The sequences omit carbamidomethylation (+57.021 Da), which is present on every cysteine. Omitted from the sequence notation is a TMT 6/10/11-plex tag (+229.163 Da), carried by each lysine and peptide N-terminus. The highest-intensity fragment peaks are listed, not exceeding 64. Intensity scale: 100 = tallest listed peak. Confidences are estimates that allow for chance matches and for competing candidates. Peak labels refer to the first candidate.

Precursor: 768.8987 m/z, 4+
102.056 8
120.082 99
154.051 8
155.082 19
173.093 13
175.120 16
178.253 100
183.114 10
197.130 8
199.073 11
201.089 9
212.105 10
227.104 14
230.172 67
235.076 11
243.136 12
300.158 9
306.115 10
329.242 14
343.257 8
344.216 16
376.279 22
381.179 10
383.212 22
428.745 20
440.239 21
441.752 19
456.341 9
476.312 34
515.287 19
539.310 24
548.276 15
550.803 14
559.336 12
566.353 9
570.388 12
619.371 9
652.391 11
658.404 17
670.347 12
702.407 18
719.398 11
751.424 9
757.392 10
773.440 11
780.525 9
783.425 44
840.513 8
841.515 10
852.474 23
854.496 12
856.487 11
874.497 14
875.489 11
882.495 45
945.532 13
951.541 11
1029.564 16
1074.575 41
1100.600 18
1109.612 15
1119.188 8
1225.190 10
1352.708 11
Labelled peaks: Imm-E 102.056; Imm-F 120.082; y1 175.120; whole tag 230.172; VEA internal 300.158; SM(+15.99)A internal 306.115; b1 329.242; y4 440.239; b2 476.312; y5 539.310; y6 652.391; b4 702.407; b5 773.440; y8 852.474; b6-H2O 856.487; b6 874.497; b7 945.532; y9 951.541; b8 1074.575; y11 1109.612; y14 1352.708
Leading candidate: VFPEATAEIISM(+15.99)ADGGEGTVEAIVHAGR (near certain, 99%)
Monoisotopic mass: 3071.5437 Da
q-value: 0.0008
From protein: Glycerate kinase (Dhaf_3291, B8G2F9)
Organism: Desulfitobacterium hafniense
Measured neutral mass: 3071.566 Da
Order not shown by the fragments: P3-E4, I9-D14, G15-E17, G18-T19, E21-A22, H25-G27

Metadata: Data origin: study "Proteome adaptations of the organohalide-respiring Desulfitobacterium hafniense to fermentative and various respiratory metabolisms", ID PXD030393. This one is from Desulfitobacterium hafniense DCB-2. Recorded for this sample: strain: DCB-2; material: cells; extract: OFF-Gel peptide fraction; fraction: 01. Protein digestion was performed with trypsin. Instrument: Orbitrap Fusion Lumos, HCD.